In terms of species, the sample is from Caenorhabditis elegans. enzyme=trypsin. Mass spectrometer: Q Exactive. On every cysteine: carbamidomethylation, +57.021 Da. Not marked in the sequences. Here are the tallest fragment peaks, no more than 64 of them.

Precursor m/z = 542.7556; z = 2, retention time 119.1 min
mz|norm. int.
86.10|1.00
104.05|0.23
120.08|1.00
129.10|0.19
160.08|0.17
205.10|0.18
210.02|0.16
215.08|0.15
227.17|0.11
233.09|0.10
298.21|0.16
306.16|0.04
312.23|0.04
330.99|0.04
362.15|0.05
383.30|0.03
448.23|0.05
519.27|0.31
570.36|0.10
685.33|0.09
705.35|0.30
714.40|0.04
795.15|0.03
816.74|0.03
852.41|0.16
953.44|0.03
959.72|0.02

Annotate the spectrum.
448.23	y3
519.27	y4
705.35	y5
852.41	y6
233.09	b2
215.08	b2-H2O
362.15	b3-H2O
205.10	a2
104.05	M immonium
120.08	F immonium

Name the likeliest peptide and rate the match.
- MTFWASWR | 0.99

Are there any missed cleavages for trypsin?
No site was missed.

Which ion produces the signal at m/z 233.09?
At m/z 233.09: b2, corresponding to the first 2 residues (MT), charge 1+.